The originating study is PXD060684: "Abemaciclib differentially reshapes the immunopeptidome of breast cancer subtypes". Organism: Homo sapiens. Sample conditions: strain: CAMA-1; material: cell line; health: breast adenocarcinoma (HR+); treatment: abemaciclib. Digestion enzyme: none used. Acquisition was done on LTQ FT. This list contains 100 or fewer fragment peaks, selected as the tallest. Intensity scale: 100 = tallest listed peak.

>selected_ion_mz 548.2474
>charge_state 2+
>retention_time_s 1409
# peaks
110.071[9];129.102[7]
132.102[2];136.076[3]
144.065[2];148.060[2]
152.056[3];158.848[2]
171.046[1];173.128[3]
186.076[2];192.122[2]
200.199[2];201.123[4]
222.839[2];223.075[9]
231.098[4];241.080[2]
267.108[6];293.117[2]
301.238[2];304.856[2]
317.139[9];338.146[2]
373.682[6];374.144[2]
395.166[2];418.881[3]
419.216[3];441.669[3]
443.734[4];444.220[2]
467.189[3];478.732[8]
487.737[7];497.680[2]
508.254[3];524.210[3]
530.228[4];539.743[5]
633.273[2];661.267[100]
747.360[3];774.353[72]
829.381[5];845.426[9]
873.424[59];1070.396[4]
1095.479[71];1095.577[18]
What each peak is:
imm. H: 110.071
int(VT-CO): 173.128
int(VT): 201.123
y2+: 223.075
b2+: 267.108
b3+: 338.146
int(AEGH): 395.166
b4+: 467.189
b9-H2O++: 478.732
b9++: 487.737
b5+: 524.210
a6+: 633.273
b6+: 661.267
b7+: 774.353
y8+: 829.381
a8+: 845.426
b8+: 873.424
Top candidate: HEAEGHIVTC
How sure: 99%
Modified residues: none | Precursor mass error: -1.1 ppm | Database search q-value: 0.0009 | Precursor neutral mass: 1094.480 Da | Order not fixed by the main ion series: H1-E2